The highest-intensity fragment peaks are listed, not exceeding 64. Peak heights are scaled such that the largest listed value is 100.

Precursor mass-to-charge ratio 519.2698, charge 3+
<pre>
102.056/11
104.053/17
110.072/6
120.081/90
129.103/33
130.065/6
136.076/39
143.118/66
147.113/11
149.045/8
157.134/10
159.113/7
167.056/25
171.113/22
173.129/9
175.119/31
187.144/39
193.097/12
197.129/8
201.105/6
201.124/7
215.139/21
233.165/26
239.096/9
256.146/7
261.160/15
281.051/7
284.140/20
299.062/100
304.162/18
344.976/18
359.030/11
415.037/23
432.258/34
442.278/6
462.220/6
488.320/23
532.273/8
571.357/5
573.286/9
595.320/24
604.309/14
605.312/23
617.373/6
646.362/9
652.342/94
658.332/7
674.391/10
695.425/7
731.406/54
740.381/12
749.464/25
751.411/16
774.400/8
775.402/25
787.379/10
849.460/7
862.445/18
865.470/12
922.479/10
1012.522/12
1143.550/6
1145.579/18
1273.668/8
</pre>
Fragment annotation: 175.119 is y1 | 432.258 is y4 | 595.320 is y5 | 652.342 is y6 | 751.411 is y7 | 1012.522 is y10 | 215.139 is b2 | 197.129 is b2-H2O | 787.379 is b8-H2O | 187.144 is a2 | 104.053 is M immonium | 120.081 is F immonium | 136.076 is Y immonium
Sequence: TITPMGGFVGYGTVR [99%]
Mods: none | Elemental formula: C70H110N18O20S | Precursor error: +0.7 ppm | Intensity explained: 34% | Order not shown by the fragments: T1-I2, T3-M5, G6-F8, G12-V14

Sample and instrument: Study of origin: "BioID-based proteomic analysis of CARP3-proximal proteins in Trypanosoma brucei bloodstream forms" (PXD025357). The biological source of the sample is Trypanosoma brucei. Sample details: material: cells; time: bloodstream form. Enzyme used for proteolysis: trypsin. Which instrument? Q Exactive. Processing: isotope clusters collapsed and converted to charge 1; other peaks left as measured.